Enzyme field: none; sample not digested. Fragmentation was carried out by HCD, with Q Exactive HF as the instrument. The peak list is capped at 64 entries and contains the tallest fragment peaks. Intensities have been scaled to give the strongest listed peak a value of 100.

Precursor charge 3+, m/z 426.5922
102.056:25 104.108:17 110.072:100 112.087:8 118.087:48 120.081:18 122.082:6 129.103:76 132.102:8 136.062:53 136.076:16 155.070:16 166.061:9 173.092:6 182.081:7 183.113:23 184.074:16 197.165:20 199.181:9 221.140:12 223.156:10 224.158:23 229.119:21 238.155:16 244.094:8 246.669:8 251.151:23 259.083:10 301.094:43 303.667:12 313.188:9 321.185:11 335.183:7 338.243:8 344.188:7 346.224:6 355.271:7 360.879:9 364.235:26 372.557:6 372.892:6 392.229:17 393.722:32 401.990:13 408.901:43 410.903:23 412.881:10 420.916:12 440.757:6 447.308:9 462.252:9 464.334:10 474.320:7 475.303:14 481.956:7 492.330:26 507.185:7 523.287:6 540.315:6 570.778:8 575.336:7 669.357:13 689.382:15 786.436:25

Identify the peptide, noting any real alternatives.
KLIHPSKLNEV, 0.99

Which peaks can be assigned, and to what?
110.072 [imm H]; 118.087 [y1]; 393.722 [y7++]; 364.235 [internal LIH]; 492.330 [b4]; 102.056 [imm E]; 786.436 [y7]; 229.119 [y2-H2O]; 238.155 [b4-NH3++]; 689.382 [y6]; 475.303 [b4-NH3]; 669.357 [internal PSKLNE]; 420.916 [precursor-NH3+++]; 464.334 [a4]; 313.188 [internal PSK]; 462.252 [y8++]; 338.243 [b3-NH3]; 246.669 [b4++]; 355.271 [b3]; 575.336 [y10++]; 474.320 [b4-H2O]; 540.315 [internal PSKLN]

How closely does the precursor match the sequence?
The calculated value is m/z 426.5907, and the resulting error is +3.5 ppm.

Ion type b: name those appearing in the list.
b3 and b4.

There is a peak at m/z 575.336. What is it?
m/z 575.336 is labelled y10++, which refers to the last 10 residues (LIHPSKLNEV), charge 2+.